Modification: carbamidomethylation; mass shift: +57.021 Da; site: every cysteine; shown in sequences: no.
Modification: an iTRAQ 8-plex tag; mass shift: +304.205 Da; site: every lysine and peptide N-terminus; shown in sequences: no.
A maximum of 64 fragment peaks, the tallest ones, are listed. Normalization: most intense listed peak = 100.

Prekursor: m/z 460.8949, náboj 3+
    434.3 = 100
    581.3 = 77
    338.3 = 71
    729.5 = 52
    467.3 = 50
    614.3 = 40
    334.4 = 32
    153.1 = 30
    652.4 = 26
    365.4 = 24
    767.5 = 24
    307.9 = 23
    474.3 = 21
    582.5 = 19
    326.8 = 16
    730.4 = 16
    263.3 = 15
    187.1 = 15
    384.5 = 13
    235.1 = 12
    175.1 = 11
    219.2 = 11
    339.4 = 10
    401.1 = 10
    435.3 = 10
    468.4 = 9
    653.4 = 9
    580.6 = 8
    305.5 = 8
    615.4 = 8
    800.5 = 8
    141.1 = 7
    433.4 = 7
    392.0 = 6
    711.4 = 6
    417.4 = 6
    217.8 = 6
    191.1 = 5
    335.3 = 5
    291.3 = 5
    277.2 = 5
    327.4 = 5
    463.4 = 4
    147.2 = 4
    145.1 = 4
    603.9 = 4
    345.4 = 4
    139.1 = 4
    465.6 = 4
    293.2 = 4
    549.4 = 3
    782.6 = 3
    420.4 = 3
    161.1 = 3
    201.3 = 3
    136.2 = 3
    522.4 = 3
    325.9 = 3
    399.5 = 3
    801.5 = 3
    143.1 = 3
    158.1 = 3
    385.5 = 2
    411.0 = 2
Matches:
#1 EFADFEYR - 0.99
Formula: C57[13C]7H89N14[15N]O19; Matched intensity: 72%; Cleavages seen: 7 of 7; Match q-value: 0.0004
Peak assignments:
ion	m/z
immonium Y	136.2
y1-NH3+	158.1
y1+	175.1
y4++	307.9
b3++	326.8
y2+	338.3
y5++	365.4
b4++	384.5
y6++	401.1
b1+	434.3
b1+ M+1	435.3
y3+	467.3
y3+ M+1	468.4
y7++	474.3
b6++	522.4
b2+	581.3
b2+ M+1	582.5
b7++	603.9
y4+	614.3
y4+ M+1	615.4
b3+	652.4
b3+ M+1	653.4
y5+	729.5
y5+ M+1	730.4
b4+	767.5
y6+	800.5
y6+ M+1	801.5

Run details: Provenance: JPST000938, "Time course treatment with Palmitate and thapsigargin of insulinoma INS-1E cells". The material is from Rattus rattus. Sample details: material: INS-1E insulinoma cells; strain: INS-1E. The digesting enzyme was trypsin. Fragmentation: CID; instrument: LTQ Orbitrap Velos. Fragment tolerance: 0.5 m/z.